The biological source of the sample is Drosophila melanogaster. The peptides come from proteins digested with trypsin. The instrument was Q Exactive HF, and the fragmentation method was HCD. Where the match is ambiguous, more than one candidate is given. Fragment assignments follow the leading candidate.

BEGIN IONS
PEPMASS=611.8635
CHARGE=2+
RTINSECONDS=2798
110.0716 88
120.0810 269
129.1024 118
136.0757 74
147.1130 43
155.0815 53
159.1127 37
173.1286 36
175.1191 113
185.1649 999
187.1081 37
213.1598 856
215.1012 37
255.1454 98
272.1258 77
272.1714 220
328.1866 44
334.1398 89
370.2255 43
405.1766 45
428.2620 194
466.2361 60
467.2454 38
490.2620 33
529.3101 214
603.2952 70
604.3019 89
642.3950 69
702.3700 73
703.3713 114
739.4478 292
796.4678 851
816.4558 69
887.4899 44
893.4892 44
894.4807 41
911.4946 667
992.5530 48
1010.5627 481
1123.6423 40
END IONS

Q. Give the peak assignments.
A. y(1) = 175.1191, y(2) = 272.1714, y(4) = 428.2620, y(5) = 529.3101, y(6) = 642.3950, y(7) = 739.4478, y(7)²⁺ = 370.2255, y(8) = 796.4678, y(9) = 911.4946, y(10) = 1010.5627, y(11) = 1123.6423, b(2) = 213.1598, y(2)-NH3 = 255.1454, y(9)-H2O = 893.4892, y(10)-H2O = 992.5530, a(2) = 185.1649, GP internal = 155.0815, VD-CO internal = 187.1081, VD internal = 215.1012, VDG internal = 272.1258, LVD internal = 328.1866

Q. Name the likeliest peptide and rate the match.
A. {"VLVDGPLTGVPR": 0.99}

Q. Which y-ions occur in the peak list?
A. y1, y2, y4, y5, y6, y7, y8, y9, y10 and y11.

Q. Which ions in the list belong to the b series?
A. b2.